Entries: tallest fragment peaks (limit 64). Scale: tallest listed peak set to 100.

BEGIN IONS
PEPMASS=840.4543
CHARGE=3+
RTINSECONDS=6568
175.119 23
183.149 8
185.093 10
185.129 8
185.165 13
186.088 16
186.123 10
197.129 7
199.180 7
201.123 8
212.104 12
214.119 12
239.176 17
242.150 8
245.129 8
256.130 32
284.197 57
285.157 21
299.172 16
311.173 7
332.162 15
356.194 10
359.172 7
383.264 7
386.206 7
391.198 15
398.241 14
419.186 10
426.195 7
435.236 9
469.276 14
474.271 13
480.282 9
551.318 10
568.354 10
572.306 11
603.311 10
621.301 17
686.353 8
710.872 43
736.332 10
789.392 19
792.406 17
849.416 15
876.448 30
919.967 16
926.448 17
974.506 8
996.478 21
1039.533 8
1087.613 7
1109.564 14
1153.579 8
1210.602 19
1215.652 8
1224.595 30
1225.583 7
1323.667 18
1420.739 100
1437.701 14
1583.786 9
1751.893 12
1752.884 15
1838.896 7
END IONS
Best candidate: VALVNAISPAYPLGNLHWEGIER (0.99)
Formula: C116H179N31O32 | Backbone bonds with an ion: 15 of 22 | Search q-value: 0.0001 | Taxon: Bombyx mori | Measured neutral mass: 2518.341 Da | Stretches of unproven order: V1-L3, N5-A6, P9-A10, P12-L13, G20-E22
Assigned peaks: 175.12 y1, 185.09 internal SP, 185.13 internal AL, 186.09 internal NA, 186.12 internal VN-CO, 201.12 internal IS, 214.12 internal VN, 256.13 internal SPA, 284.20 b3, 285.16 internal VNA, 299.17 internal NAI, 332.16 internal PAY, 383.26 b4, 386.21 internal NAIS, 398.24 internal ALVN, 474.27 y4, 480.28 b5-NH3, 551.32 b6-NH3, 568.35 b6, 603.31 y5, 710.87 y12^2+, 789.39 y6, 792.41 y13^2+, 876.45 y15^2+, 919.97 y16^2+, 926.45 y7, 1039.53 y8, 1109.56 y20-H2O^2+, 1153.58 y9, 1210.60 y10, 1420.74 y12, 1583.79 y13, 1751.89 y15, 1752.88 y15 isotope
Likely interfering peptide: FPNVDLFIDGEPYR, 2+, precursor 841.41. Ions: 245.13 b2, 359.17 b3, 435.24 y3, 621.30 y5, 686.35 b6, 736.33 y6, 849.42 y7, 996.48 y8, 1224.60 y10, 1323.67 y11, 1437.70 y12

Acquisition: The biological material was derived from Bombyx mori. Protease for the digest: trypsin. Spectra were recorded on Orbitrap Exploris 480 using HCD fragmentation.